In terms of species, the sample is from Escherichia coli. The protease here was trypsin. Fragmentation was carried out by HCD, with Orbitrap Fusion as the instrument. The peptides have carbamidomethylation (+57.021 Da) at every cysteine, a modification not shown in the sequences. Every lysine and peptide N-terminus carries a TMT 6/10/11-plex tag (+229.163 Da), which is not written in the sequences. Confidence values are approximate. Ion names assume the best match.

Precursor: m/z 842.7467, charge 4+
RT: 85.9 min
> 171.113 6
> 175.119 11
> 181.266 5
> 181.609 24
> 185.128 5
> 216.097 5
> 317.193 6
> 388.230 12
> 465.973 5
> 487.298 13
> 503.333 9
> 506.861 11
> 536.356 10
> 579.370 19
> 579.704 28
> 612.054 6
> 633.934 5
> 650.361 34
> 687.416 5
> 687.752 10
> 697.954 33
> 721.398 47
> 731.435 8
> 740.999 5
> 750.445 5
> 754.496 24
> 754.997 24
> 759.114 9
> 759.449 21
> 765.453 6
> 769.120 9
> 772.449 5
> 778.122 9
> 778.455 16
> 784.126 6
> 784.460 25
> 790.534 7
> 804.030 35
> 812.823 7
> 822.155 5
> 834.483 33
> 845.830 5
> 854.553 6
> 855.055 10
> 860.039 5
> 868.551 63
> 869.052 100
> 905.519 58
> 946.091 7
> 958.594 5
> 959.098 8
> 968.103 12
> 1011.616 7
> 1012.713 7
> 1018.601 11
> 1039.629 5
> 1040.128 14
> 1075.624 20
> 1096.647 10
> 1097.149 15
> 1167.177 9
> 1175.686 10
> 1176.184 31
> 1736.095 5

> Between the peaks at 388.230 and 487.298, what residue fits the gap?
The gap comes to 99.068. The residue that fits is valine (V), residue mass 99.068.

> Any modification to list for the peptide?
None to report.

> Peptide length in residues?
Length: 29 residues.

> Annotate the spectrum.
175.119 y1; 317.193 y3; 388.230 y4; 487.298 y5; 650.361 y6; 721.398 y7; 834.483 y8; 905.519 y9; 1018.601 y10; 1075.624 y11; 1012.713 b5; 506.861 b5++; 697.954 b9++; 754.496 b10++; 503.333 b10+++; 804.030 b11++; 536.356 b11+++; 1736.095 b12; 868.551 b12++; 579.370 b12+++; 1039.629 b16++; 1096.647 b17++; 731.435 b17+++; 1175.686 b19++; 784.126 b19+++; 860.039 b12-NH3++; 958.594 b14-H2O++; 959.098 b14-NH3++; 1167.177 b19-NH3++; 171.113 int. GI; 185.128 int. IA; 216.097 int. NT; 579.704 b12+++ iso1; 754.997 b10++ iso1; 869.052 b12++ iso1; 1097.149 b17++ iso1

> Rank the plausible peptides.
RGVLKPGVELVEPTSGNTGIALAYVAAAR (99%)

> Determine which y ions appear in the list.
y1, y3, y4, y5, y6, y7, y8, y9, y10 and y11.

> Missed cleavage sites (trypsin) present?
Cleavage was missed after R1, for a total of 1.

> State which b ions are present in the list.
b5, b9, b10, b11, b12, b16, b17 and b19.